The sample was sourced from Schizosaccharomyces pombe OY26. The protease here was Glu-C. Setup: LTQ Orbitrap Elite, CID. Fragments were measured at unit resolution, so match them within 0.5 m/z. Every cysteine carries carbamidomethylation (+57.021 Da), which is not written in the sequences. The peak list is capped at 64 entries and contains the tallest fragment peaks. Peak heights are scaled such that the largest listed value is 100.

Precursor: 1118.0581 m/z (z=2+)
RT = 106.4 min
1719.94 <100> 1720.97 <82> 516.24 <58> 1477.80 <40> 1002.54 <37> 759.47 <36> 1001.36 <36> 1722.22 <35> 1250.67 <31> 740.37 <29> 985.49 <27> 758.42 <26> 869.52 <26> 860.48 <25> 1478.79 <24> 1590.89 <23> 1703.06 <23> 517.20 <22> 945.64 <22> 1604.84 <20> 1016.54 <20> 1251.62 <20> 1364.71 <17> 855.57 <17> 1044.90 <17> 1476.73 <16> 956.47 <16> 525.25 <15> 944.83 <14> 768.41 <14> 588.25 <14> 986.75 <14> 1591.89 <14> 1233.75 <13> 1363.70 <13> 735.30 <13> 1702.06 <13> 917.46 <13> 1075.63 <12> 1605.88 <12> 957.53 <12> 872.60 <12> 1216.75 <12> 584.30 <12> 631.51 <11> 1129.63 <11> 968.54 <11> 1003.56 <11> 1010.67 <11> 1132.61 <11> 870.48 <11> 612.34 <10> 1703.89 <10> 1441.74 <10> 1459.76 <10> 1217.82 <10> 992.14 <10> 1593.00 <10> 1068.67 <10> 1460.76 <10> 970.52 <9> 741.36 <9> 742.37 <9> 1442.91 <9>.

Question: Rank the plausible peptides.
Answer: SEWNKLNLFTGWKDPALSE, confident, 99%

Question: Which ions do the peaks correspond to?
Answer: 516.24: y5 | 740.37: b6-H2O | 758.42: b6 | 759.47: y7 | 872.60: b7 | 945.64: y8 | 968.54: b8-NH3 | 985.49: b8 or y9-NH3 | 1001.36: b17(2+) or y17-H2O(2+) | 1002.54: y9 | 1003.56: y9 iso1 | 1132.61: b9 | 1216.75: b10-NH3 | 1217.82: b10-NH3 iso1 | 1233.75: b10 | 1250.67: y11 | 1251.62: y11 iso1 | 1363.70: y12 | 1459.76: b12-NH3 or y13-H2O | 1476.73: b12 | 1477.80: y13 | 1478.79: y13 iso1 | 1590.89: y14 | 1591.89: y14 iso1 | 1604.84: b13 | 1605.88: b13 iso1 | 1719.94: b14 | 1720.97: b14 iso1

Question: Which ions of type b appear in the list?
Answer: b6, b7, b9, b10, b12, b13 and b14.

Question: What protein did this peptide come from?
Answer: Phosphoglycerate mutase (gpm1, P36623), residues 18 to 36.

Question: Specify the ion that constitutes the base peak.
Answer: What appears at m/z 1719.94 is b14, namely the first 14 residues (SEWNKLNLFTGWKD), charge 1+.